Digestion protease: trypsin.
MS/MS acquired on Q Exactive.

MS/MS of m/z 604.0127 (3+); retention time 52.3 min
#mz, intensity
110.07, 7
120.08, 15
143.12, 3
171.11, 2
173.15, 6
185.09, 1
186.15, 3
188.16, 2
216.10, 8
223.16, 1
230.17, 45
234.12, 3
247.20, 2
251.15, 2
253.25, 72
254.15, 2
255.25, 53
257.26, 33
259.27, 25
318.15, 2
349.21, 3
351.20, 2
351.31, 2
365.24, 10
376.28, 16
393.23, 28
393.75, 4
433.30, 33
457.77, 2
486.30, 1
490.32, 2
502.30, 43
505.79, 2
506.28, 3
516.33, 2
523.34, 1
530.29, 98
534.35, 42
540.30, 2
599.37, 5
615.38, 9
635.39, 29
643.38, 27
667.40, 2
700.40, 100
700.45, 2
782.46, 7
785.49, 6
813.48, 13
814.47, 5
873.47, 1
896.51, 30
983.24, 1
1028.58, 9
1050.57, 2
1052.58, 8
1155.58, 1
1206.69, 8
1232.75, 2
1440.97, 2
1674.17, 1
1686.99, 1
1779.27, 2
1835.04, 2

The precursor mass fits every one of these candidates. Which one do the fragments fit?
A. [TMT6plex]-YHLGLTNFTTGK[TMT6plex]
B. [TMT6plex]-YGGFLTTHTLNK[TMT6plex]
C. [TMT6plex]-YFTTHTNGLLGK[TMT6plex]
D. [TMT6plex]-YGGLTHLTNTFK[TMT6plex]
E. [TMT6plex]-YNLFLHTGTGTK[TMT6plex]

A - [TMT6plex]-YHLGLTNFTTGK[TMT6plex].

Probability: 99%
Matched peaks: 700.40 b4, 530.29 b2, 230.17 intact tag, 502.30 a2, 534.35 y3, 433.30 y2, 896.51 y6, 635.39 y4, 393.23 b1, 643.38 b3, 376.28 y1, 120.08 immonium F, 813.48 b5, 365.24 a1, 1028.58 b7, 615.38 a3, 216.10 int TN, 110.07 immonium H, 782.46 y5, 785.49 a5, 143.12 int LG-CO, 171.11 int LG, 457.77 b6++, 251.15 int HL, 516.33 y3-H2O, 505.79 b7-H2O++, 223.16 int HL-CO